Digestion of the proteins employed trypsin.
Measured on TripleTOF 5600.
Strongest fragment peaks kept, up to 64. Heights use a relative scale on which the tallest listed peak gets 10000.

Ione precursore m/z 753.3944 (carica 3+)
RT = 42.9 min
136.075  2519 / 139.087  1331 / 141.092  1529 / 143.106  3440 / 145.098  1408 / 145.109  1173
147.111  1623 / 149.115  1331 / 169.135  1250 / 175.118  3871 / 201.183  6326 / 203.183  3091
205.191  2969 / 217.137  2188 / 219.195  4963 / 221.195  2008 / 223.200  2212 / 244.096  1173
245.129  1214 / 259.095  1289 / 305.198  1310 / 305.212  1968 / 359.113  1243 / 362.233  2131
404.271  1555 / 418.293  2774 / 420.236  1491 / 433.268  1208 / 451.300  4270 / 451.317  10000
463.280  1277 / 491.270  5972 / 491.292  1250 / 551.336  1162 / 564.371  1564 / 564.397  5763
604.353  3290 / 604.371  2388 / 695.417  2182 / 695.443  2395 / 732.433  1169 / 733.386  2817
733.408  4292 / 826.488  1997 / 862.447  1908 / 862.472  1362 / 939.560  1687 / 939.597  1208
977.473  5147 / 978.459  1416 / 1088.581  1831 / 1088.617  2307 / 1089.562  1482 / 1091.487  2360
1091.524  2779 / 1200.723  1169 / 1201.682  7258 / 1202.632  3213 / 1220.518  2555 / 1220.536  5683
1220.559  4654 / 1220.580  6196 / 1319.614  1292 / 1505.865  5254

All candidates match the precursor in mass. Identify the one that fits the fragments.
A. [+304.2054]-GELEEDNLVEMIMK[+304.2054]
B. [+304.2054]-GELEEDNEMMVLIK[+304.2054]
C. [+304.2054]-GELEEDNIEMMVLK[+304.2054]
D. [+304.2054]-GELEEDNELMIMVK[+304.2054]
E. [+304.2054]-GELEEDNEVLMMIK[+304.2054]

Option E, [+304.2054]-GELEEDNEVLMMIK[+304.2054].

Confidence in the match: confident
Ion assignments: 451.32 = y1, 564.40 = y2, 695.44 = y3, 826.49 = y4, 939.56 = y5, 362.23 = b1, 491.27 = b2, 604.35 = b3, 733.41 = b4, 862.45 = b5, 977.47 = b6, 1091.52 = b7, 1220.56 = b8, 1319.61 = b9, 463.28 = a2, 305.21 = cleaved tag